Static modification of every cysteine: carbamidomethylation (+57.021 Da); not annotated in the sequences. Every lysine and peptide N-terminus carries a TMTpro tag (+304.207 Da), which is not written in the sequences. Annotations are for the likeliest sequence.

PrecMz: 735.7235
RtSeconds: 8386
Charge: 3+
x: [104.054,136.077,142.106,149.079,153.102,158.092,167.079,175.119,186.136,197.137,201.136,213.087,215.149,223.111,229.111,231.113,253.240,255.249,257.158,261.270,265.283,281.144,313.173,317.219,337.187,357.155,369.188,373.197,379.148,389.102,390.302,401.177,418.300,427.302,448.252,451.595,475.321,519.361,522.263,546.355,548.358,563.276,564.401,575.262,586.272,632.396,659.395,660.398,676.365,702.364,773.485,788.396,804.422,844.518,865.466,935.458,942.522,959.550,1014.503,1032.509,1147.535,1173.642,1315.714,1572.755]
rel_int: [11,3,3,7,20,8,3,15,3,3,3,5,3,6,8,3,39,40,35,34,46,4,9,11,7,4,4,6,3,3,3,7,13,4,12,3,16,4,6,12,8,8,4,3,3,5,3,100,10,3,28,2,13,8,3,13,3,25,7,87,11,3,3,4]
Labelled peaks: 104.05 imm M | 158.09 y1-NH3 | 175.12 y1 | 213.09 internal-DP | 257.16 y2-NH3 | 390.30 a1 | 418.30 b1 | 448.25 y4 | 475.32 b2 | 546.36 b3 | 563.28 y5 | 660.40 b4 | 676.37 y6 | 773.49 b5 | 804.42 y7 | 844.52 b6 | 935.46 y8 | 942.52 b7-NH3 | 959.55 b7 | 1014.50 y9-H2O | 1032.51 y9 | 1147.54 y10 | 1173.64 b9
Sequence: IGANLADVDPMQLDSSVR
Certainty: confident
Other candidates: -
Modified residues: only the fixed ones
Calculated monoisotopic mass: 2204.1432 Da
Precursor mass error: +2.5 ppm
Matched intensity: 57%
Cleavages seen: 15 of 17
Precursor neutral mass: 2204.149 Da
Order not fixed by the main ion series: S15-V17

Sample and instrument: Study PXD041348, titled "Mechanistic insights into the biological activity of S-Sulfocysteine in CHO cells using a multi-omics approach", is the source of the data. Derived from Cricetulus griseus. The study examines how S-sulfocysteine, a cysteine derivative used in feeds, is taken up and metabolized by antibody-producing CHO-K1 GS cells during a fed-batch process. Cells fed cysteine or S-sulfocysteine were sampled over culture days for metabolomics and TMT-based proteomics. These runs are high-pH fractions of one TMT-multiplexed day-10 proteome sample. Sample conditions: run type: fraction series; strain: CHO-K1 GS; material: cells; extract: tryptic peptides, high pH reversed-phase fraction; fraction: fraction 2. Digestion protease: trypsin. For these measurements the instrument was timsTOF Pro.